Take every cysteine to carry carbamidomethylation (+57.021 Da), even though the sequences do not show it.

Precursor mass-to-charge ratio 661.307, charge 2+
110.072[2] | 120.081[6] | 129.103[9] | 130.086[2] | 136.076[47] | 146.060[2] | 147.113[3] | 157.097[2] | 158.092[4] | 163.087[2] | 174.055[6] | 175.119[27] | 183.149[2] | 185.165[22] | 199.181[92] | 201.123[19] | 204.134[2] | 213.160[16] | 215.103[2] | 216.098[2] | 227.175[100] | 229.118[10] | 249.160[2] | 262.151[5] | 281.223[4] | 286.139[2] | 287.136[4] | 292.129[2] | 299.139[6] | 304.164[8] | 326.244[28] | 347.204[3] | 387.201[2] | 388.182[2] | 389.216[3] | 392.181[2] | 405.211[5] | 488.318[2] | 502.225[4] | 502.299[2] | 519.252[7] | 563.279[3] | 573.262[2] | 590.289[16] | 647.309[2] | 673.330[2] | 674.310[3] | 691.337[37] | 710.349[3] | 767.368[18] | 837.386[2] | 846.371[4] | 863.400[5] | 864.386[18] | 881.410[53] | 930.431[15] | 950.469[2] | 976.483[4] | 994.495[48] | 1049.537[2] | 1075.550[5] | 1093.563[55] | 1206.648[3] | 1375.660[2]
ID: DLYYGFSEATR
How sure: secure
Molecular formula: C60H84N14O20
Bonds covered: 8 of 10
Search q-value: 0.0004
Measured neutral mass: 1320.599 Da
Stretches of unproven order: D1-L2, A9-T10
Fragment matches:
imm(F)	120.08
imm(Y)	136.08
y1-NH3	158.09
y1	175.12
a2	201.12
b2	229.12
internal-GFS	292.13
y3	347.20
b3	392.18
y5	563.28
y6	710.35
y7	767.37
b7	846.37
y8	930.43

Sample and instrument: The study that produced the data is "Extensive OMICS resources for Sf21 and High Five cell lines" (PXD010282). Organisms in this study: Spodoptera frugiperda and Trichoplusia ni. The sample: strain: Sf21; material: cells; extract: tryptic peptides, high pH reversed-phase prefractionated; method: MaxQuant Andromeda peak list, HCD FTMS. Cleavage enzyme: trypsin. Note that fragments of known charge are reported as if singly charged.